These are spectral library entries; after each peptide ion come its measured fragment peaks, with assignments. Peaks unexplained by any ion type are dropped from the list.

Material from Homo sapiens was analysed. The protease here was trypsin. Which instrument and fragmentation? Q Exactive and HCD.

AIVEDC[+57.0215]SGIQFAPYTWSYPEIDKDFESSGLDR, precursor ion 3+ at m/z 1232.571
261.1236   45 = internal-PY / 284.1974   79 = b3 /
347.1689   57 = internal-QFA / 362.1694   80 = internal-PYT /
418.1767   38 = internal-C[+57.0215]SGI / 420.1181   56 = internal-DC[+57.0215]SG /
455.2104   45 = internal-PEID / 634.3162   66 = y6 /
763.3524   52 = y7 / 804.3817   342 = y14++ /
832.3509   58 = b8 / 910.4201   299 = y8 /
927.4142   51 = b9-H2O / 945.4259   68 = b9 /
1022.4708   49 = y17++ / 1025.4580   206 = y9 /
1073.5021   75 = b10 / 1153.5380   224 = y10 /
1203.0635   280 = y20++ / 1203.5500   350 = b11-NH3 /
1238.5502   150 = y21++ / 1268.5732   234 = y11 /
1492.6915   57 = y13-H2O / 1607.7574   999 = y14 /
1770.7980   83 = y15 / 1857.8435   248 = y16 /
2043.9042   60 = y17 / 2144.9756   70 = y18 /
2405.0466   97 = y20
Confidence: near certain, 99%

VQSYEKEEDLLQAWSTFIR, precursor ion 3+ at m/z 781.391
175.1189   516 = y1 / 199.1799   155 = internal-LL-CO /
200.1031   117 = internal-QA / 201.1236   190 = internal-DL-CO /
211.1075   252 = b2-NH3 / 227.1754   102 = internal-LL /
228.1342   562 = b2 / 229.1184   90 = internal-DL /
240.1343   155 = internal-EK-H2O / 242.1499   191 = internal-LQ /
258.1449   82 = internal-EK / 271.1769   75 = y2-NH3 /
288.2023   90 = y2 / 297.1555   81 = b3-H2O /
313.1852   92 = internal-LQA / 315.1662   104 = b3 /
435.2724   136 = y3 / 495.7620   109 = y8-H2O++ /
536.3201   248 = y4 / 554.7437   85 = b9++ /
623.3500   702 = y5 / 723.3467   74 = b12-NH3++ /
809.4297   999 = y6 / 880.4671   900 = y7 /
990.5186   71 = y8-H2O / 991.5043   211 = y8-NH3 /
1008.5248   778 = y8 / 1108.4810   369 = b9 /
1121.6023   166 = y9 / 1221.5608   226 = b10
Confidence: near certain, 99%